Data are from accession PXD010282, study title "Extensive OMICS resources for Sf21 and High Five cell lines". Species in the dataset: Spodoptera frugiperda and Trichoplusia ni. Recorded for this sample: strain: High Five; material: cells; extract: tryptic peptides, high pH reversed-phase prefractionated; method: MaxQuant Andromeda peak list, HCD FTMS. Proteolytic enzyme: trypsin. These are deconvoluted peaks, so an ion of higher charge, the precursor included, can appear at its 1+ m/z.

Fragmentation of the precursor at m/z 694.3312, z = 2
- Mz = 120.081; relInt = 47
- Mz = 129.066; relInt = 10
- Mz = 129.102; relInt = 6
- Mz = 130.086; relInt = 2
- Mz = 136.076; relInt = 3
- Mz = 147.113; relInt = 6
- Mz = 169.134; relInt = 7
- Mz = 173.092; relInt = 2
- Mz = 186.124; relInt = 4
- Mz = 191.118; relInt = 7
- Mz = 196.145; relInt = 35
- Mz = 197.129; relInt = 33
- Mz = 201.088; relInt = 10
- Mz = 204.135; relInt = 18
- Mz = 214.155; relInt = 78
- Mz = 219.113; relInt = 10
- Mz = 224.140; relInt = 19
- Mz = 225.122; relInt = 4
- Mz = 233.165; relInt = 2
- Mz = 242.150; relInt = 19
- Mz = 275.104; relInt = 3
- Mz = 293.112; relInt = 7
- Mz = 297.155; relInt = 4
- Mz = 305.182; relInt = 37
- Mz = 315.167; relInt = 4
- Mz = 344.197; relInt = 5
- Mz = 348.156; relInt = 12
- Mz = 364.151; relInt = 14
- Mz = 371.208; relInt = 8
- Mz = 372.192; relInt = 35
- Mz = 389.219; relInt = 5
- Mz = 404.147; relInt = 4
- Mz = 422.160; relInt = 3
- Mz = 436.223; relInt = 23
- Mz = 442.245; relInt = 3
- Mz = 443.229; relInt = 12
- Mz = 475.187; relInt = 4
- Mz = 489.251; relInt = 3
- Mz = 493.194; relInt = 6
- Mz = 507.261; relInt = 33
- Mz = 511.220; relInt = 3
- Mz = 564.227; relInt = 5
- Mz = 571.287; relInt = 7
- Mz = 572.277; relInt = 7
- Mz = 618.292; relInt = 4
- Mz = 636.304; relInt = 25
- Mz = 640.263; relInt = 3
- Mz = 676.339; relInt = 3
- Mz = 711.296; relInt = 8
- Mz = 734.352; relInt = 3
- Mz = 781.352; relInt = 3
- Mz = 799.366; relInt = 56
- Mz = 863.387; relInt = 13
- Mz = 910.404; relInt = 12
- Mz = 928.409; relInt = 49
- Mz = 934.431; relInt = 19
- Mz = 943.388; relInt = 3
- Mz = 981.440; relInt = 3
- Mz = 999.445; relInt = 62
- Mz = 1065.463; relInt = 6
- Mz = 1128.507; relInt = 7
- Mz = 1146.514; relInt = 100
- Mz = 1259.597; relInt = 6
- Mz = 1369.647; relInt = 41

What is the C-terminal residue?
That is lysine (K).

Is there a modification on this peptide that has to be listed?
No, nothing to report.

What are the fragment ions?
mz,ion
147.113,y1 +K
204.135,y2 +G
305.182,y3 +T
436.223,y4 +M
507.261,y5 +A
636.304,y6 +E
799.366,y7 +Y
928.409,y8 +E
999.445,y9 +A
1146.514,y10 +F
1259.597,y11 +I
242.150,b2 +QI
389.219,b3 +F
129.102,y1-H2O
130.086,y1-NH3
186.124,y2-H2O
489.251,y5-H2O
618.292,y6-H2O
781.352,y7-H2O
910.404,y8-H2O
981.440,y9-H2O
1128.507,y10-H2O
224.140,b2-H2O
225.122,b2-NH3
371.208,b3-H2O
372.192,b3-NH3
442.245,b4-H2O
443.229,b4-NH3
571.287,b5-H2O
572.277,b5-NH3
734.352,b6-H2O
863.387,b7-H2O
934.431,b8-H2O
1065.463,b9-H2O
214.155,a2
173.092,internal-AE-CO
191.118,internal-FA-CO
201.088,internal-AE
219.113,internal-FA
275.104,internal-EY-H2O
293.112,internal-EY
348.156,internal-FAE
364.151,internal-AEY
493.194,internal-AEYE
511.220,internal-FAEY
120.081,F immonium
136.076,Y immonium

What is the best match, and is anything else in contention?
#1 QIFAEYEAMTGK (secure, 99%)

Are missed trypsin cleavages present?
The peptide contains none.